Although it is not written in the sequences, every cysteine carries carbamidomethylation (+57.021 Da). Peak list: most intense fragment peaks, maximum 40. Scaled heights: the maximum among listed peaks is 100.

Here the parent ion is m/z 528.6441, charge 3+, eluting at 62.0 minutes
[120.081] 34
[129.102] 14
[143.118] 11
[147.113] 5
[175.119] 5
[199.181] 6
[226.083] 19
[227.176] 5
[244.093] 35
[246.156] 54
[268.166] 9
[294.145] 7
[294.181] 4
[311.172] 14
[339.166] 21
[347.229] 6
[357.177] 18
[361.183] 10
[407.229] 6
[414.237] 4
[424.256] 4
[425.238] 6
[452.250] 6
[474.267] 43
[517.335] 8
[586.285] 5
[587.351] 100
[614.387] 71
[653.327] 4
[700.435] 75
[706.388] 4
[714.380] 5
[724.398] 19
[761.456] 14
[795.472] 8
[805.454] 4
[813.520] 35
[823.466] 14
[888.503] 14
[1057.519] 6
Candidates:
- VKVEGPGGVFPGILSK, probable
Modified residues: none; Formula: C74H122N18O20; Theoretical neutral mass: 1582.9083 Da; Mass error: +1.4 ppm; Bond coverage: 6 of 15; Residues the ladder does not order: V1-G8, G12-I13, L14-S15
Explained peaks:
- imm(F), 120.08
- y1-H2O, 129.10
- y1, 147.11
- PGI internal, 268.17
- PGGV internal, 311.17
- y3, 347.23
- KVEG internal, 414.24
- y5, 517.34
- y6, 614.39
- b8-H2O, 706.39
- b8, 724.40
- y7, 761.46
- a9, 795.47
- b9-H2O, 805.45
- b9, 823.47
Probable second peptide in the scan: ENLLILDAR (2+), giving y1 175.12, b2 244.09, y2 246.16, b3 357.18, y3 361.18, y4 474.27, y5 587.35, y6 700.44, y7 813.52

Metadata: The digest was prepared with trypsin. Instrument | Orbitrap Exploris 480.